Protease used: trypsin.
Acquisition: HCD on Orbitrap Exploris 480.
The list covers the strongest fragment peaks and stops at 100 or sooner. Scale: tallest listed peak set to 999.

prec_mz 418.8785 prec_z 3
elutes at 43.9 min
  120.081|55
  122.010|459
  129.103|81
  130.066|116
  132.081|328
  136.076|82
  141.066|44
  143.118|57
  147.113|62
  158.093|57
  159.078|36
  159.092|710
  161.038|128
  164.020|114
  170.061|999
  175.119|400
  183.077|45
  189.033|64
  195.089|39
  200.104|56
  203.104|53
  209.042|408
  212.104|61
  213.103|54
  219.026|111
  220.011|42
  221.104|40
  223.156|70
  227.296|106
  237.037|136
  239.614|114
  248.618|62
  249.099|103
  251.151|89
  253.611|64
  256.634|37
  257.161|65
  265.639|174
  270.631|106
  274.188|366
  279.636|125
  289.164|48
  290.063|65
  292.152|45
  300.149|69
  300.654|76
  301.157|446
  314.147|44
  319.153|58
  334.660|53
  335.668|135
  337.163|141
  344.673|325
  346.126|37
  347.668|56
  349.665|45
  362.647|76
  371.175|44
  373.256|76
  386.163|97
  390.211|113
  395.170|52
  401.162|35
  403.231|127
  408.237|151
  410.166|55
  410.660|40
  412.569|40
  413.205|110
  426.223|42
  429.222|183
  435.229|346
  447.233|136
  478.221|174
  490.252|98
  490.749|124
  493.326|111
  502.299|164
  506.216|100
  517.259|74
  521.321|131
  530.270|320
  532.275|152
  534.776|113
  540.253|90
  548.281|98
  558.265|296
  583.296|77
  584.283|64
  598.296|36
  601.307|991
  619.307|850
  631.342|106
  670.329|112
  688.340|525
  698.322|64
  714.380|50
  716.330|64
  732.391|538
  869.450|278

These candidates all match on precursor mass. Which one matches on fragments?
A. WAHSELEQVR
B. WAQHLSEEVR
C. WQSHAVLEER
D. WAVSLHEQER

B. Compare the matched b and y ions: 3 for A, 9 for B, 2 for C and 4 for D.

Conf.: 99%
Fragment matches:
* 175.119 = y1+
* 274.188 = y2+
* 403.231 = y3+
* 532.275 = y4+
* 619.307 = y5+
* 732.391 = y6+
* 869.450 = y7+
* 435.229 = y7++
* 534.776 = y9++
* 158.093 = y1-NH3+
* 257.161 = y2-NH3+
* 714.380 = y6-H2O+
* 426.223 = y7-H2O++
* 490.252 = y8-H2O++
* 490.749 = y8-NH3++
* 506.216 = b4-NH3+
* 253.611 = b4-NH3++
* 413.205 = precursor-NH3+++
* 337.163 = int. AQH
* 346.126 = int. SEE
* 159.092 = immonium W